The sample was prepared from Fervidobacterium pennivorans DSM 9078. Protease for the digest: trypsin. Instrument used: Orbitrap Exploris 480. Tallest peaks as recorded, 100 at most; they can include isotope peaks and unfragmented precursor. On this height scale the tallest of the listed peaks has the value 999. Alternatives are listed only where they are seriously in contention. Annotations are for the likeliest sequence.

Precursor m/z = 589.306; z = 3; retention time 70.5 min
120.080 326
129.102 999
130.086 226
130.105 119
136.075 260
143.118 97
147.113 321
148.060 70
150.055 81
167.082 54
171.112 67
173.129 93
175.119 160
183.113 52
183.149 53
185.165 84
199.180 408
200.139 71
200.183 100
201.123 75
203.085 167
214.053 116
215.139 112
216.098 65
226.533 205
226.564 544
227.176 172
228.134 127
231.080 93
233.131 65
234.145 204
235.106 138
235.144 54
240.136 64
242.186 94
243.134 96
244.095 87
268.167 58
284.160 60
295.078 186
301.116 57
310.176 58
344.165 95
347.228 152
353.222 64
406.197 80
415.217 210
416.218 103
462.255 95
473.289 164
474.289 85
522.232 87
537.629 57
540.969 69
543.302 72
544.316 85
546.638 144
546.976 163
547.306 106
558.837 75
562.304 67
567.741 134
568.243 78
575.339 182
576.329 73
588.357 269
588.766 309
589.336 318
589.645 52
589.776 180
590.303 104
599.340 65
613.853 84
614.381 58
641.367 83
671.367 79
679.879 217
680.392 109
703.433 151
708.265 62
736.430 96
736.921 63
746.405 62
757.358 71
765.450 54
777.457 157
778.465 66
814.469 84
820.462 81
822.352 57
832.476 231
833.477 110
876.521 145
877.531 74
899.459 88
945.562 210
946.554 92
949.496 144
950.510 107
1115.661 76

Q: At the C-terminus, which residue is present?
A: K, lysine.

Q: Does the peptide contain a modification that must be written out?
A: Yes, oxidation on M1 and oxidation on M2.

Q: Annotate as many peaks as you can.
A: y1-18 = 129.10 | y1-17 = 130.09 | y1-18+i = 130.11 | y1 = 147.11 | b2-64 = 231.08 | y2 = 234.15 | b2 = 295.08 | int(NEG) = 301.12 | b3-64 = 344.17 | y3 = 347.23 | y4 = 462.26 | y8^2 = 473.29 | y5 = 575.34 | y11-18^2 = 613.85 | y12-17^2 = 671.37 | y12^2 = 679.88 | y6 = 703.43 | b6 = 708.27 | b7-64 = 757.36 | y7-18 = 814.47 | y7 = 832.48 | y7+i = 833.48 | y8 = 945.56 | y10 = 1115.66

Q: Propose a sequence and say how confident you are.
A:
  M[Oxidation]M[Oxidation]INEGLLEKLDLSK: very high, 99%

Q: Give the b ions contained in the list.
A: b2 and b6.

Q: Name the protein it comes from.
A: Spermidine/putrescine-binding periplasmic protein (Ferpe_1698, H9UE12), residues 88 to 102.